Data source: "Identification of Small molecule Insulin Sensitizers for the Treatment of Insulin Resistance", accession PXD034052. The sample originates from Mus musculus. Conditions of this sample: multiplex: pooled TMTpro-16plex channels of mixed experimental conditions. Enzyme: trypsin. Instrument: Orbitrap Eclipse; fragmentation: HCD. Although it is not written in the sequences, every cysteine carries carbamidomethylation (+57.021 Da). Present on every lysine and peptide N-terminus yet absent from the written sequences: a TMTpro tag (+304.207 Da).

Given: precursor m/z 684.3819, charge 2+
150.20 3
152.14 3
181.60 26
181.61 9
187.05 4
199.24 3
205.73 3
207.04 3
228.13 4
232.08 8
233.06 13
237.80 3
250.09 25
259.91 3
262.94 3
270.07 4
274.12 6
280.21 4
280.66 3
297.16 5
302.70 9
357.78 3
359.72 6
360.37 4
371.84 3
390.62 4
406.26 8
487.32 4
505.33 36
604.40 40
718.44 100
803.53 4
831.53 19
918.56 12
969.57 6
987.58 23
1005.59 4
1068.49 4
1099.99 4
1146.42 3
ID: TVVNISSLCA, high, 99%
Modified residues: only the fixed ones | Precursor error: +3.0 ppm | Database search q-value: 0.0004 | From protein: Sepiapterin reductase (Spr, Q64105) | Location: 152-161 | Precursor neutral mass: 1366.749 Da | Cleavage: one end was not made by the enzyme
Peak assignments: 250.09 is y2, 406.26 is b1, 505.33 is b2, 604.40 is b3, 718.44 is b4, 831.53 is b5, 918.56 is b6, 1005.59 is b7, 232.08 is y2-18, 487.32 is b2-18, 987.58 is b7-18, 803.53 is a5, 228.13 is int(NI), 274.12 is int(LC)